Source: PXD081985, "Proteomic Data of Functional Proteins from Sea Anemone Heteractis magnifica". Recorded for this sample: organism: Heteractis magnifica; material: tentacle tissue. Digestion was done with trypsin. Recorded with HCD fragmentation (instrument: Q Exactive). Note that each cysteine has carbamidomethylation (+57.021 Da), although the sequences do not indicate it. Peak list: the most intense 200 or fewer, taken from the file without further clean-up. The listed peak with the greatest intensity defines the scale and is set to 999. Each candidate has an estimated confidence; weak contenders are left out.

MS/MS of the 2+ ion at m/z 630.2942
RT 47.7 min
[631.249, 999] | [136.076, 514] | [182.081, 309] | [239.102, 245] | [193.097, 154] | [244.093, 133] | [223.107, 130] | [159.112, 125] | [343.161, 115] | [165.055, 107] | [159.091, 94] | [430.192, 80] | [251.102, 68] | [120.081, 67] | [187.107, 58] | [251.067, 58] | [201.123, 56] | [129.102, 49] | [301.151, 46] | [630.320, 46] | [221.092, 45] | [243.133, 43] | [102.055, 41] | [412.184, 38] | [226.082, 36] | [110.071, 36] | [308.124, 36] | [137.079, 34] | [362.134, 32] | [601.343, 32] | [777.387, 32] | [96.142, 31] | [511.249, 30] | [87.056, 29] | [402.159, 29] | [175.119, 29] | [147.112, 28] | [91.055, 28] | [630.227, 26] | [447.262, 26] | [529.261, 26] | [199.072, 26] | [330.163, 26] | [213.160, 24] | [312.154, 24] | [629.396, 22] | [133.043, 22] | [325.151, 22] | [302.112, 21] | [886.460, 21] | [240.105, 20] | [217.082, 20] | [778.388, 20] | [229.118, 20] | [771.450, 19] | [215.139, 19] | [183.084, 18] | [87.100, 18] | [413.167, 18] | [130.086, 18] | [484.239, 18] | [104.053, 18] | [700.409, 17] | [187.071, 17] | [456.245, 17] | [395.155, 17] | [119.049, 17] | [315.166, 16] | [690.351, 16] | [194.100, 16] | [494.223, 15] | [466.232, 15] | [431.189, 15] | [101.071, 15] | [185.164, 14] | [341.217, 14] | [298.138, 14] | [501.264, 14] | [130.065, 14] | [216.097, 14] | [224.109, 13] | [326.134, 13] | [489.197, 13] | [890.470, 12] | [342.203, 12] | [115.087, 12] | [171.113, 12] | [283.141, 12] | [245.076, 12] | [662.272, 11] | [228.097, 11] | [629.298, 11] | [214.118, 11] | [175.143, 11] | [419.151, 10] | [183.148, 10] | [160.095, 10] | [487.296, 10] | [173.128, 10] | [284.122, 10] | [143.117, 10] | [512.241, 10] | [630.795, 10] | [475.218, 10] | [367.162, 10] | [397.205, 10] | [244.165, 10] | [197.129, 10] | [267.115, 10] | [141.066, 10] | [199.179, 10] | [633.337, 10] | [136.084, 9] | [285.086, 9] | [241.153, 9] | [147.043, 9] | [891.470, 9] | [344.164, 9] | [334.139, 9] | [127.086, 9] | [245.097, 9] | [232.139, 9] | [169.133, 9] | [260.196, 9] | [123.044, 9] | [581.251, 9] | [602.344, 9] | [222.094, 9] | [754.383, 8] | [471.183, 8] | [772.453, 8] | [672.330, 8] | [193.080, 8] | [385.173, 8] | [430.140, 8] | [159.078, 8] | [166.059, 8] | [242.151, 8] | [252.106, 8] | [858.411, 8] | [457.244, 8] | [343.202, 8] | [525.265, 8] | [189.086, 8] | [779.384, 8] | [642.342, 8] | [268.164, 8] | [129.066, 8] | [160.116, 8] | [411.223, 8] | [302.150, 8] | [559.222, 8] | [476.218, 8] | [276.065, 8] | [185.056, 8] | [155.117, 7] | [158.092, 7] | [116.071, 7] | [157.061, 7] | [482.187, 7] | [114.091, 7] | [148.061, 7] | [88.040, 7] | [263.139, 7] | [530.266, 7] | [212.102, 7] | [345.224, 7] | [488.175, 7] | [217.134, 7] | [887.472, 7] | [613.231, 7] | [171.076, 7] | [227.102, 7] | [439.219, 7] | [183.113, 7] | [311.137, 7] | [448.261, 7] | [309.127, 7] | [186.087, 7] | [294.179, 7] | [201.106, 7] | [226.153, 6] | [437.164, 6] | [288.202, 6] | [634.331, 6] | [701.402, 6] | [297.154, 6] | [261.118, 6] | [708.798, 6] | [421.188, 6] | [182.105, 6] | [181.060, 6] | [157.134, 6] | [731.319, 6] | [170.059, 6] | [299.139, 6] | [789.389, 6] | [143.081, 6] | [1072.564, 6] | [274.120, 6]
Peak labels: y1 +Y = 182.081, y2 +G = 239.102, y4 +SY = 489.197, y6 +IE = 731.319, b2 +SV = 187.107, b3 +N = 301.151, b4 +E = 430.192, b5 +V = 529.261, b6 +I = 642.342, y2-H2O = 221.092, y4-H2O = 471.183, b3-H2O = 283.141, b3-NH3 = 284.122, b4-H2O = 412.184, b4-NH3 = 413.167, b5-H2O = 511.249, a2 = 159.112, a5 = 501.264, SYG internal = 308.124, IES-H2O internal = 312.154, VNE-H2O internal = 325.151, IES internal = 330.163, EVI internal = 342.203, VNE internal = 343.161, ESYG internal = 437.164, NEVI internal = 456.245, immonium N = 87.056, immonium E = 102.055, immonium Y = 136.076, immonium Y isotope = 137.079, a2 isotope = 160.116, y1 isotope = 183.084, y2-H2O isotope = 222.094, y2 isotope = 240.105, SYG internal isotope = 309.127, VNE internal isotope = 344.164, NEVI internal isotope = 457.244, b5 isotope = 530.266
Best match: SVNEVIESYGY
Match confidence: secure
Molecular formula: C56H82N12O21 | Monoisotopic mass: 1258.5717 Da | Error: +1.7 ppm | Explained intensity: 35% | Neutral mass: 1258.574 Da | Order taken from the database: S1-V2, S8-Y9